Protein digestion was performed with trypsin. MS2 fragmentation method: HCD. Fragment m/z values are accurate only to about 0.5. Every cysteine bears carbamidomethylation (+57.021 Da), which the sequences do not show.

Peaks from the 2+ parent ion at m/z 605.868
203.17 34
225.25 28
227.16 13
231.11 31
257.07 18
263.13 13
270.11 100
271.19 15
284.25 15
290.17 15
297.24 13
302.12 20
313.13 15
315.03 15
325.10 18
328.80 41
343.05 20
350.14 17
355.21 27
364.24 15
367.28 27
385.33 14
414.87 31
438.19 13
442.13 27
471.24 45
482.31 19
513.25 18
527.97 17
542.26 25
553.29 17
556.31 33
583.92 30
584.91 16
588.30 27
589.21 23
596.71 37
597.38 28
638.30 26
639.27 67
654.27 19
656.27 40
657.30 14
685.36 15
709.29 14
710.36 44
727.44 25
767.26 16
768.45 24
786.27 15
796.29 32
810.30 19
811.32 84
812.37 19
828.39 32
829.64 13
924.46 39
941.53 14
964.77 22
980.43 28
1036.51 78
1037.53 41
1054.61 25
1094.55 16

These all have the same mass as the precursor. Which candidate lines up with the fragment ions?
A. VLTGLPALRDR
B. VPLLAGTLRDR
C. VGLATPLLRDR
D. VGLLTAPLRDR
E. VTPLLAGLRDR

D
b and y ions matched to peaks: 5 for A, 3 for B, 10 for C, 14 for D and 3 for E.

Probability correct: 99%
Annotation:
270.11 b(3)
290.17 y(2)
328.80 y(5)²⁺
364.24 y(6)²⁺
414.87 y(7)²⁺
471.24 y(8)²⁺
527.97 y(9)²⁺
542.26 y(4)-NH3
556.31 y(10)²⁺
596.71 p-H2O²⁺
638.30 y(5)-H2O
656.27 y(5)
657.30 y(5)+i
709.29 y(6)-H2O
727.44 y(6)
828.39 y(7)
941.53 y(8)
1036.51 b(10)
1037.53 b(10)+i
1054.61 y(9)
1094.55 y(10)-NH3